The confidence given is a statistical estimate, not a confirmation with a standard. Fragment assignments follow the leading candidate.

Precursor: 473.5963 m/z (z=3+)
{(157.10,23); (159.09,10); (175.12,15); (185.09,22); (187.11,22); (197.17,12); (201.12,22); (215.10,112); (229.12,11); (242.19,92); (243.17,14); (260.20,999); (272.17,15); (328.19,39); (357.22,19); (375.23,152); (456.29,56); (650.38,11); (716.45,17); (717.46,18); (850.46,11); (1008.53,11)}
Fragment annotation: y1 at 175.12; y2 at 272.17; y5 at 650.38; y7 at 850.46; y9 at 1008.53; b2 at 185.09; a2 at 157.10
Potential peptides:
- [Delta:H(2)C(2)]-SAILSAAELQHPR (0.35)
- anything else (0.65)

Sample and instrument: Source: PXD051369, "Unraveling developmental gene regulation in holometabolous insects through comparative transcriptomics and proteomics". The sample derives from Bombyx mori. Sample details: material: whole animal; time: egg, freshly laid (white); stage: egg. Digest: trypsin. Peptides were fragmented with HCD and the spectra were recorded on Orbitrap Exploris 480.